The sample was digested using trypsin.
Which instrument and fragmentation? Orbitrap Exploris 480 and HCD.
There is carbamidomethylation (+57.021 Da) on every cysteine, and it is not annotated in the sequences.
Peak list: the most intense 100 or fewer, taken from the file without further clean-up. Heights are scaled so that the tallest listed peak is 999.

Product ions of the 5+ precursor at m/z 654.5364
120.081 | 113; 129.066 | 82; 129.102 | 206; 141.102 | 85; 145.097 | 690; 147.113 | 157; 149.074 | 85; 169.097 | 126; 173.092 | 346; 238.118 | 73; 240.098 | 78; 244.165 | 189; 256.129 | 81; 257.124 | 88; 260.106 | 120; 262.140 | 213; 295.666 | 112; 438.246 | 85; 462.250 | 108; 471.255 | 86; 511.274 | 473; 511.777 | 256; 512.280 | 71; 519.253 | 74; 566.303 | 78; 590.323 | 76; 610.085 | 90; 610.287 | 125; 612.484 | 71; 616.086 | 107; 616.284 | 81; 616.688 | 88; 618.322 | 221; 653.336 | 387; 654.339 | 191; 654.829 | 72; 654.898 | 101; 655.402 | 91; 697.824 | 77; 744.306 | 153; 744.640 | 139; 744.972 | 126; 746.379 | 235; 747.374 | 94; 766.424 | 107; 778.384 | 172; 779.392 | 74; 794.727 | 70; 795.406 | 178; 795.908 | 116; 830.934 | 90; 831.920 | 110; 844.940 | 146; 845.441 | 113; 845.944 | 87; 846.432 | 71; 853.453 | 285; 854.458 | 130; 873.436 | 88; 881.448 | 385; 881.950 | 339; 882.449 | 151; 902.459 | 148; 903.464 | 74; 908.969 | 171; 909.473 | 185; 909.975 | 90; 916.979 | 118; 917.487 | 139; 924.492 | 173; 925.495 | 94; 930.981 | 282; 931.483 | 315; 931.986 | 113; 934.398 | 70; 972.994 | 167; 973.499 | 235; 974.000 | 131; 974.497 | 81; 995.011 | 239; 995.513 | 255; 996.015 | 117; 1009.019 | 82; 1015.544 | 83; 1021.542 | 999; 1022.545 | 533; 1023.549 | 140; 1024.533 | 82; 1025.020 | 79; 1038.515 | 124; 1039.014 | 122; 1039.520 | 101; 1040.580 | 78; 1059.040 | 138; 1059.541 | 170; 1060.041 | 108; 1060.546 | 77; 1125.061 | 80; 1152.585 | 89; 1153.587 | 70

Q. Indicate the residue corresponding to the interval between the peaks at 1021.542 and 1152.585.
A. The residue mass of methionine (M) is 131.040, which matches the gap of 131.043.

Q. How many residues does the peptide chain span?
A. Peptide length = 29 residues.

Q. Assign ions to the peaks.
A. [(147.113, "y1"), (244.165, "y2"), (438.246, "y4"), (566.303, "y5"), (766.424, "y7"), (853.453, "y8"), (924.492, "y9"), (1021.542, "y10"), (511.274, "y10^2+"), (1152.585, "y11"), (173.092, "b2"), (902.459, "b8"), (1015.544, "b9"), (881.448, "b15^2+"), (930.981, "b16^2+"), (995.011, "b17^2+"), (1059.040, "b18^2+"), (129.102, "y1-H2O"), (145.097, "a2"), (141.102, "internal PA-CO"), (169.097, "internal PA"), (238.118, "internal PAS-H2O"), (256.129, "internal PAS"), (257.124, "internal QQ"), (260.106, "internal QM"), (120.081, "imm(F)"), (511.777, "y10^2+ iso1"), (512.280, "y10^2+ iso2"), (854.458, "y8 iso1"), (881.950, "b15^2+ iso1"), (882.449, "b15^2+ iso2"), (903.464, "b8 iso1"), (925.495, "y9 iso1"), (931.483, "b16^2+ iso1"), (931.986, "b16^2+ iso2"), (995.513, "b17^2+ iso1"), (996.015, "b17^2+ iso2"), (1022.545, "y10 iso1"), (1023.549, "y10 iso2"), (1059.541, "b18^2+ iso1"), (1060.041, "b18^2+ iso2"), (1060.546, "b18^2+ iso3"), (1153.587, "y11 iso1")]

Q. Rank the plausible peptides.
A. {"TALERETTLTNFRNNVQQMPASLSQGHPK": "99%"}